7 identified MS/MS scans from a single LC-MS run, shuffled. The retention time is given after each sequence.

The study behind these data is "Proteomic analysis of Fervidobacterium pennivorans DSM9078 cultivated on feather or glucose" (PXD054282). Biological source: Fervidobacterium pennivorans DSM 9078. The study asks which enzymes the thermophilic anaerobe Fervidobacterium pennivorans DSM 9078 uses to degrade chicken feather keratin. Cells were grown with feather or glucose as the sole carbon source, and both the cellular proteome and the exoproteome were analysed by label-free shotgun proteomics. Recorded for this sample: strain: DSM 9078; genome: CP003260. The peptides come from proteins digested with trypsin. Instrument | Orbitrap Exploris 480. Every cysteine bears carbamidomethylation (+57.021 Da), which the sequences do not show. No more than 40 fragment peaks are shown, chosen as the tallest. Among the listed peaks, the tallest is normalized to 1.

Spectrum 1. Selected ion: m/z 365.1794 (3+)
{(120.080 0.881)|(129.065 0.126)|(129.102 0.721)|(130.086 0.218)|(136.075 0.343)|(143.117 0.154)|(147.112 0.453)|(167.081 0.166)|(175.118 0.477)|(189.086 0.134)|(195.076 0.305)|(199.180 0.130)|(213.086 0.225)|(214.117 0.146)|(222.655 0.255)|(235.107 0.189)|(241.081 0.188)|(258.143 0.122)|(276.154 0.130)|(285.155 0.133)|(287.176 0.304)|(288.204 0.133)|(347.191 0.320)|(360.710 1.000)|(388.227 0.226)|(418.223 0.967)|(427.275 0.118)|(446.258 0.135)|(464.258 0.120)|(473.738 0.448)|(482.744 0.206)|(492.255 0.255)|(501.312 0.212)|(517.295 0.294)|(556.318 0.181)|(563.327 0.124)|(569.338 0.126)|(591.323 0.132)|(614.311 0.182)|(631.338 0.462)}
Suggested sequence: EEDFERLR
Confidence: 99%
Fragment annotation:
{(120.080 0.881) <Imm-F>|(129.065 0.126) <unassigned>|(129.102 0.721) <unassigned>|(130.086 0.218) <unassigned>|(136.075 0.343) <unassigned>|(143.117 0.154) <unassigned>|(147.112 0.453) <unassigned>|(167.081 0.166) <unassigned>|(175.118 0.477) <y1>|(189.086 0.134) <unassigned>|(195.076 0.305) <unassigned>|(199.180 0.130) <unassigned>|(213.086 0.225) <unassigned>|(214.117 0.146) <unassigned>|(222.655 0.255) <y3(2+)>|(235.107 0.189) <unassigned>|(241.081 0.188) <b2-H2O>|(258.143 0.122) <unassigned>|(276.154 0.130) <unassigned>|(285.155 0.133) <unassigned>|(287.176 0.304) <y4(2+)>|(288.204 0.133) <y2>|(347.191 0.320) <unassigned>|(360.710 1.000) <y5(2+)>|(388.227 0.226) <unassigned>|(418.223 0.967) <y6(2+)>|(427.275 0.118) <y3-NH3>|(446.258 0.135) <unassigned>|(464.258 0.120) <unassigned>|(473.738 0.448) <y7-H2O(2+)>|(482.744 0.206) <y7(2+)>|(492.255 0.255) <unassigned>|(501.312 0.212) <unassigned>|(517.295 0.294) <unassigned>|(556.318 0.181) <y4-NH3>|(563.327 0.124) <unassigned>|(569.338 0.126) <unassigned>|(591.323 0.132) <unassigned>|(614.311 0.182) <unassigned>|(631.338 0.462) <unassigned>}
RT (min): 29.7

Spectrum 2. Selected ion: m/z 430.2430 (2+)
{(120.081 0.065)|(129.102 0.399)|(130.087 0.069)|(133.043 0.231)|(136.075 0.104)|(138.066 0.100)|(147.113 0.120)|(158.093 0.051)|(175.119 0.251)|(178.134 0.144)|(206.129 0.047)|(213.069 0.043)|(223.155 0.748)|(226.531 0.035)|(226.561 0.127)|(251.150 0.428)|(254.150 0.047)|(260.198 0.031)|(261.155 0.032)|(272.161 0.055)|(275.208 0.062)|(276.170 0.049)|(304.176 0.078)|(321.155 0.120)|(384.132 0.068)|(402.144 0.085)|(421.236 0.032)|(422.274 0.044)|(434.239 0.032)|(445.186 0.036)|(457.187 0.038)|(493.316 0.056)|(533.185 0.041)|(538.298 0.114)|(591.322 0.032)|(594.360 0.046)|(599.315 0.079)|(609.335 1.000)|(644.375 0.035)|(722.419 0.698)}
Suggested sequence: HLASLYR
Confidence: 99%
Fragment annotation:
{(120.081 0.065) <unassigned>|(129.102 0.399) <unassigned>|(130.087 0.069) <unassigned>|(133.043 0.231) <unassigned>|(136.075 0.104) <Imm-Y>|(138.066 0.100) <unassigned>|(147.113 0.120) <unassigned>|(158.093 0.051) <y1-NH3>|(175.119 0.251) <y1>|(178.134 0.144) <unassigned>|(206.129 0.047) <unassigned>|(213.069 0.043) <unassigned>|(223.155 0.748) <a2>|(226.531 0.035) <unassigned>|(226.561 0.127) <unassigned>|(251.150 0.428) <b2>|(254.150 0.047) <internal LAS-H2O>|(260.198 0.031) <unassigned>|(261.155 0.032) <unassigned>|(272.161 0.055) <internal LAS>|(275.208 0.062) <unassigned>|(276.170 0.049) <unassigned>|(304.176 0.078) <b3-H2O>|(321.155 0.120) <y2-NH3>|(384.132 0.068) <unassigned>|(402.144 0.085) <unassigned>|(421.236 0.032) <parent-H2O(2+)>|(422.274 0.044) <unassigned>|(434.239 0.032) <y3-NH3>|(445.186 0.036) <unassigned>|(457.187 0.038) <unassigned>|(493.316 0.056) <unassigned>|(533.185 0.041) <unassigned>|(538.298 0.114) <y4>|(591.322 0.032) <y5-H2O>|(594.360 0.046) <unassigned>|(599.315 0.079) <unassigned>|(609.335 1.000) <y5>|(644.375 0.035) <unassigned>|(722.419 0.698) <y6>}
Probable co-eluting peptide: CPSGMCTAFKK (3+, m/z 429.53): y1 147.113, y2 275.208, b4 402.144, y3 422.274, y4 493.316, b5 533.185, y5 594.360
RT (min): 23.1

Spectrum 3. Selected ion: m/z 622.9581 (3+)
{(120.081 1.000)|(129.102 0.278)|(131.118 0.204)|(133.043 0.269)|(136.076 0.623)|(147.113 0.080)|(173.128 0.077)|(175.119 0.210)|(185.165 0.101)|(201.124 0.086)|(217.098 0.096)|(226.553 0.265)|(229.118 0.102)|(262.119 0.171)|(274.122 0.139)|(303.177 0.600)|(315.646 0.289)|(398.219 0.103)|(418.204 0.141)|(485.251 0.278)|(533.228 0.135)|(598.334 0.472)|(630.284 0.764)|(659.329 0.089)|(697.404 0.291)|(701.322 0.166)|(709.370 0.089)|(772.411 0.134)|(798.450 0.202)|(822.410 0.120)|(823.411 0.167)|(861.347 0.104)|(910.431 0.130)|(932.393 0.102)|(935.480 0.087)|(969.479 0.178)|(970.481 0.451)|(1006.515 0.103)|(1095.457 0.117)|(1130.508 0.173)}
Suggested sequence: FNLFHLYACAPDDQR
Confidence: 99%
Fragment annotation:
{(120.081 1.000) <Imm-F>|(129.102 0.278) <unassigned>|(131.118 0.204) <unassigned>|(133.043 0.269) <Imm-C(cam)>|(136.076 0.623) <Imm-Y>|(147.113 0.080) <unassigned>|(173.128 0.077) <unassigned>|(175.119 0.210) <y1>|(185.165 0.101) <unassigned>|(201.124 0.086) <unassigned>|(217.098 0.096) <unassigned>|(226.553 0.265) <unassigned>|(229.118 0.102) <unassigned>|(262.119 0.171) <b2>|(274.122 0.139) <unassigned>|(303.177 0.600) <y2>|(315.646 0.289) <y5(2+)>|(398.219 0.103) <internal LFH>|(418.204 0.141) <y3>|(485.251 0.278) <internal HLYA>|(533.228 0.135) <y4>|(598.334 0.472) <unassigned>|(630.284 0.764) <y5>|(659.329 0.089) <b5>|(697.404 0.291) <unassigned>|(701.322 0.166) <y6>|(709.370 0.089) <unassigned>|(772.411 0.134) <b6>|(798.450 0.202) <unassigned>|(822.410 0.120) <unassigned>|(823.411 0.167) <unassigned>|(861.347 0.104) <y7>|(910.431 0.130) <unassigned>|(932.393 0.102) <y8>|(935.480 0.087) <b7>|(969.479 0.178) <unassigned>|(970.481 0.451) <unassigned>|(1006.515 0.103) <b8>|(1095.457 0.117) <y9>|(1130.508 0.173) <unassigned>}
RT (min): 77.1

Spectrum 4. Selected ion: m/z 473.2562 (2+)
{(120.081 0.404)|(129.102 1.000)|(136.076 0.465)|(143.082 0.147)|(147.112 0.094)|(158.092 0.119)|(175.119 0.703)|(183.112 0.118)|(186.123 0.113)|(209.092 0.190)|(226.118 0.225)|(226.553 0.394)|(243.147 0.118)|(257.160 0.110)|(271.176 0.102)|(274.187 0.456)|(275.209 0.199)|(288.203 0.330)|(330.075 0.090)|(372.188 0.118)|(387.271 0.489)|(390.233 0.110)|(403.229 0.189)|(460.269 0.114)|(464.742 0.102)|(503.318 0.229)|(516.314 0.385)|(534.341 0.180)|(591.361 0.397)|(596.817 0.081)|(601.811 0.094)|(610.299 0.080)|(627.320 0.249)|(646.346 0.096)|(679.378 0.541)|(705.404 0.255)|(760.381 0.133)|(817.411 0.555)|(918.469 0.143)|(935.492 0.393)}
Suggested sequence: KGNWWVR
Confidence: 99%
Fragment annotation:
{(120.081 0.404) <unassigned>|(129.102 1.000) <unassigned>|(136.076 0.465) <unassigned>|(143.082 0.147) <unassigned>|(147.112 0.094) <unassigned>|(158.092 0.119) <y1-NH3>|(175.119 0.703) <y1>|(183.112 0.118) <unassigned>|(186.123 0.113) <b2>|(209.092 0.190) <unassigned>|(226.118 0.225) <unassigned>|(226.553 0.394) <unassigned>|(243.147 0.118) <unassigned>|(257.160 0.110) <y2-NH3>|(271.176 0.102) <unassigned>|(274.187 0.456) <y2>|(275.209 0.199) <unassigned>|(288.203 0.330) <unassigned>|(330.075 0.090) <unassigned>|(372.188 0.118) <y5-NH3(2+)>|(387.271 0.489) <unassigned>|(390.233 0.110) <unassigned>|(403.229 0.189) <unassigned>|(460.269 0.114) <y3>|(464.742 0.102) <parent-NH3(2+)>|(503.318 0.229) <unassigned>|(516.314 0.385) <unassigned>|(534.341 0.180) <unassigned>|(591.361 0.397) <unassigned>|(596.817 0.081) <unassigned>|(601.811 0.094) <unassigned>|(610.299 0.080) <unassigned>|(627.320 0.249) <unassigned>|(646.346 0.096) <y4>|(679.378 0.541) <unassigned>|(705.404 0.255) <unassigned>|(760.381 0.133) <y5>|(817.411 0.555) <y6>|(918.469 0.143) <unassigned>|(935.492 0.393) <unassigned>}
Probable co-eluting peptide: INKETENGFVLR (3+, m/z 473.92): y2 288.203, y3 387.271, y4 534.341, y5 591.361, y6 705.404, y8 935.492
RT (min): 34.1

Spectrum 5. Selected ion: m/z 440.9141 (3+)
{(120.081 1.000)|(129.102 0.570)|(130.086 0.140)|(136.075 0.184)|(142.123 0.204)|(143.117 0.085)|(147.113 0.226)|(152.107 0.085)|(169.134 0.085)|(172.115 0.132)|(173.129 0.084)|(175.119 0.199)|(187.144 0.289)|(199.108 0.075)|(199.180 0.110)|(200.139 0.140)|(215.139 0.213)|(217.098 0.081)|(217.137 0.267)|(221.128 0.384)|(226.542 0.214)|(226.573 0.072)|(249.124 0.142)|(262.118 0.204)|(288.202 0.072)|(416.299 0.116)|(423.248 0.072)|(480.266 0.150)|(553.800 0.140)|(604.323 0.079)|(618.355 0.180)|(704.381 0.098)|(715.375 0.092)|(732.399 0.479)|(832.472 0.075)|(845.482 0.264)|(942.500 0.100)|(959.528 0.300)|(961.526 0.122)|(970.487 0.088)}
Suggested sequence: LTFNLNSDKLR
Confidence: 99%
Fragment annotation:
{(120.081 1.000) <Imm-F>|(129.102 0.570) <unassigned>|(130.086 0.140) <unassigned>|(136.075 0.184) <unassigned>|(142.123 0.204) <unassigned>|(143.117 0.085) <unassigned>|(147.113 0.226) <unassigned>|(152.107 0.085) <unassigned>|(169.134 0.085) <unassigned>|(172.115 0.132) <unassigned>|(173.129 0.084) <unassigned>|(175.119 0.199) <y1>|(187.144 0.289) <a2>|(199.108 0.075) <unassigned>|(199.180 0.110) <unassigned>|(200.139 0.140) <y3-NH3(2+)>|(215.139 0.213) <b2>|(217.098 0.081) <unassigned>|(217.137 0.267) <unassigned>|(221.128 0.384) <internal TF-CO>|(226.542 0.214) <unassigned>|(226.573 0.072) <unassigned>|(249.124 0.142) <internal TF>|(262.118 0.204) <internal FN>|(288.202 0.072) <y2>|(416.299 0.116) <y3>|(423.248 0.072) <y7(2+)>|(480.266 0.150) <y8(2+)>|(553.800 0.140) <y9(2+)>|(604.323 0.079) <y10(2+)>|(618.355 0.180) <y5>|(704.381 0.098) <unassigned>|(715.375 0.092) <y6-NH3>|(732.399 0.479) <y6>|(832.472 0.075) <unassigned>|(845.482 0.264) <y7>|(942.500 0.100) <y8-NH3>|(959.528 0.300) <y8>|(961.526 0.122) <unassigned>|(970.487 0.088) <unassigned>}
RT (min): 52.9

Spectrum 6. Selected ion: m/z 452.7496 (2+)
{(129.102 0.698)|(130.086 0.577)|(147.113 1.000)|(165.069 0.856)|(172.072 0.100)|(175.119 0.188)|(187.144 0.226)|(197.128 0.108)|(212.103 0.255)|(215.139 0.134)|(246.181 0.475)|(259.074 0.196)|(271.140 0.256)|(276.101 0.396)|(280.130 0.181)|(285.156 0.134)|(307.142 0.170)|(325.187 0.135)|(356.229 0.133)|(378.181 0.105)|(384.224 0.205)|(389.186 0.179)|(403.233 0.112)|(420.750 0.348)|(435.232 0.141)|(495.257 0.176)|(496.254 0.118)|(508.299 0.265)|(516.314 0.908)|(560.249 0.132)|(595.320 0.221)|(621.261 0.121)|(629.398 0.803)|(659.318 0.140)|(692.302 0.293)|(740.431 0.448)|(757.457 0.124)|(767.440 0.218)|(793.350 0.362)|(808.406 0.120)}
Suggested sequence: M(+15.99)QLGNVVK
Confidence: 99%
Fragment annotation:
{(129.102 0.698) <y1-H2O>|(130.086 0.577) <y1-NH3>|(147.113 1.000) <y1>|(165.069 0.856) <unassigned>|(172.072 0.100) <internal GN>|(175.119 0.188) <unassigned>|(187.144 0.226) <unassigned>|(197.128 0.108) <unassigned>|(212.103 0.255) <b2-CH4SO>|(215.139 0.134) <unassigned>|(246.181 0.475) <y2>|(259.074 0.196) <b2-NH3>|(271.140 0.256) <internal GNV>|(276.101 0.396) <b2>|(280.130 0.181) <unassigned>|(285.156 0.134) <internal LGN>|(307.142 0.170) <unassigned>|(325.187 0.135) <b3-CH4SO>|(356.229 0.133) <unassigned>|(378.181 0.105) <unassigned>|(384.224 0.205) <internal LGNV>|(389.186 0.179) <b3>|(403.233 0.112) <unassigned>|(420.750 0.348) <parent-CH4SO(2+)>|(435.232 0.141) <unassigned>|(495.257 0.176) <unassigned>|(496.254 0.118) <b5-CH4SO>|(508.299 0.265) <unassigned>|(516.314 0.908) <y5>|(560.249 0.132) <b5>|(595.320 0.221) <b6-CH4SO>|(621.261 0.121) <unassigned>|(629.398 0.803) <y6>|(659.318 0.140) <b6>|(692.302 0.293) <unassigned>|(740.431 0.448) <y7-NH3>|(757.457 0.124) <y7>|(767.440 0.218) <unassigned>|(793.350 0.362) <unassigned>|(808.406 0.120) <unassigned>}
RT (min): 24.6

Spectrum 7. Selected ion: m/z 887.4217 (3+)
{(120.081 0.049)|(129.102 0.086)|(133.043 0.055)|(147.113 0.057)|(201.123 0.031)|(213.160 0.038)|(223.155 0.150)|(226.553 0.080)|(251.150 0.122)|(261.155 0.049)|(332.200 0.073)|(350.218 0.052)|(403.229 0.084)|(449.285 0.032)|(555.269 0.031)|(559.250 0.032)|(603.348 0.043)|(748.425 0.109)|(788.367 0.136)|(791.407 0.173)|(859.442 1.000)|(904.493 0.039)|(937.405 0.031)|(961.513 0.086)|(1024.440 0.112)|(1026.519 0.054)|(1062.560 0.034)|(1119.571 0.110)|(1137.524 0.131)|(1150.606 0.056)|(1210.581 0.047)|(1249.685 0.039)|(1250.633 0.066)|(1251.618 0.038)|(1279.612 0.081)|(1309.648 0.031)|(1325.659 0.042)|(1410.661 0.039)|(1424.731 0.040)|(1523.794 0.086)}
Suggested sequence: VTSKECDFGILMCGTGIGMSIAANK
Confidence: 99%
Fragment annotation:
{(120.081 0.049) <Imm-F>|(129.102 0.086) <y1-H2O>|(133.043 0.055) <Imm-C(cam)>|(147.113 0.057) <y1>|(201.123 0.031) <b2>|(213.160 0.038) <unassigned>|(223.155 0.150) <unassigned>|(226.553 0.080) <unassigned>|(251.150 0.122) <unassigned>|(261.155 0.049) <y2>|(332.200 0.073) <unassigned>|(350.218 0.052) <unassigned>|(403.229 0.084) <y4>|(449.285 0.032) <unassigned>|(555.269 0.031) <unassigned>|(559.250 0.032) <unassigned>|(603.348 0.043) <y6>|(748.425 0.109) <unassigned>|(788.367 0.136) <unassigned>|(791.407 0.173) <y8>|(859.442 1.000) <unassigned>|(904.493 0.039) <y9>|(937.405 0.031) <unassigned>|(961.513 0.086) <y10>|(1024.440 0.112) <b9>|(1026.519 0.054) <unassigned>|(1062.560 0.034) <y11>|(1119.571 0.110) <unassigned>|(1137.524 0.131) <b10>|(1150.606 0.056) <unassigned>|(1210.581 0.047) <unassigned>|(1249.685 0.039) <unassigned>|(1250.633 0.066) <unassigned>|(1251.618 0.038) <unassigned>|(1279.612 0.081) <y13>|(1309.648 0.031) <unassigned>|(1325.659 0.042) <unassigned>|(1410.661 0.039) <y14>|(1424.731 0.040) <unassigned>|(1523.794 0.086) <unassigned>}
Probable co-eluting peptide: VLLDAHM(+15.99)DEIGVVVTNIDDKGFLK (3+, m/z 886.47): b2 213.160, y10 1150.606, b11 1210.581, y11 1249.685, b12 1309.648
RT (min): 84.8